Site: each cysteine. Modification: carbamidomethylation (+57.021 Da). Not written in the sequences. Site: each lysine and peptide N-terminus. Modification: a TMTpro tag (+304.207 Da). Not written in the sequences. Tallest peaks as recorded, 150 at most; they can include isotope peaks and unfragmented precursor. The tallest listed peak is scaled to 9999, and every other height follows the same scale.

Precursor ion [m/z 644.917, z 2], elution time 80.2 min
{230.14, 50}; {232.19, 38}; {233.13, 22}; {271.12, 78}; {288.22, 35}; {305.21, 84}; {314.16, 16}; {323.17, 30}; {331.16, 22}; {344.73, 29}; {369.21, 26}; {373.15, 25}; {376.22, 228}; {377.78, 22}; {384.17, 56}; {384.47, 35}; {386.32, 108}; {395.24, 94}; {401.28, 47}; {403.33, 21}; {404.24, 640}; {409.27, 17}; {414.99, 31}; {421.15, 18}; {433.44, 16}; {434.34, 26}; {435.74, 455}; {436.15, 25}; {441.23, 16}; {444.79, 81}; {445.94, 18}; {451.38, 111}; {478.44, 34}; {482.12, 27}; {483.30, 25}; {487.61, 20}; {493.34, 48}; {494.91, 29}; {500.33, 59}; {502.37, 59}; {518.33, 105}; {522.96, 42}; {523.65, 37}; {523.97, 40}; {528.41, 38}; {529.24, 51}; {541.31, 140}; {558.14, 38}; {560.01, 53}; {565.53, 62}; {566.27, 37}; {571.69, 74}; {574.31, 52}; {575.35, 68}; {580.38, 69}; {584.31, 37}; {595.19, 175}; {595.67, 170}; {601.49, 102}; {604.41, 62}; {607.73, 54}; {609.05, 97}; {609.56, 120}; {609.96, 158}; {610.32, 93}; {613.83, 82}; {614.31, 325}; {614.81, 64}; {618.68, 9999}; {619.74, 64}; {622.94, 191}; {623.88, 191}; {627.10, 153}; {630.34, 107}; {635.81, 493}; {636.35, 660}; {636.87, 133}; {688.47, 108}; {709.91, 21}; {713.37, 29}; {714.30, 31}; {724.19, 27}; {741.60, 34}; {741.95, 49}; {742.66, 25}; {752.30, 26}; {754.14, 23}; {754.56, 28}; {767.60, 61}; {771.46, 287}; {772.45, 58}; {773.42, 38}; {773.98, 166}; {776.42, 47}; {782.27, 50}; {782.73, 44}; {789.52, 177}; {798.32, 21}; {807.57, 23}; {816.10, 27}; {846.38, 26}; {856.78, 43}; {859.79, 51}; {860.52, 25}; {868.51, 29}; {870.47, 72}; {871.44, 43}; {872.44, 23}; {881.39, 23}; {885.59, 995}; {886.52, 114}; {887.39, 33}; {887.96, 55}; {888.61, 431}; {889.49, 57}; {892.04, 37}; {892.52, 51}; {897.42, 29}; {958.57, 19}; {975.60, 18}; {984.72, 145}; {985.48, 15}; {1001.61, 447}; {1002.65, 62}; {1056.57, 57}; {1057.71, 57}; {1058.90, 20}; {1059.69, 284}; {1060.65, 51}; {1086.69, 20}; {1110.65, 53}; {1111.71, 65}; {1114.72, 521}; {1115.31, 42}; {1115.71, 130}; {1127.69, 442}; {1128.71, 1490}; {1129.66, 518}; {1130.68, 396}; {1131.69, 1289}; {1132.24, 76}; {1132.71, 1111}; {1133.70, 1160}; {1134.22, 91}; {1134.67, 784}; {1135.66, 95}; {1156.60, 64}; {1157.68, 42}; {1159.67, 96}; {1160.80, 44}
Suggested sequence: VNGLTVILR (prob. 0.99)
Modifications: only the fixed ones
Intensity explained: 13%
Bonds covered: 4 of 8
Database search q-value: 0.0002
Peaks accounted for:
ion	m/z
y8	885.59
b1	404.24
b6	888.61
b7	1001.61
b8	1114.72
a1	376.22
parent-H2O 2+	635.81
y8 isotope	886.52
b6 isotope	889.49
b7 isotope	1002.65

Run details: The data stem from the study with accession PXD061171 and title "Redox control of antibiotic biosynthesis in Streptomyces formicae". Sample from Streptomyces formicae. Sample details: material: whole-cell biomass; medium: SFM agar; time: 5 days growth. The digesting enzyme was trypsin. How were the spectra acquired? On Orbitrap Eclipse, using CID. Low-resolution MS/MS; allow 0.5 m/z on fragment masses.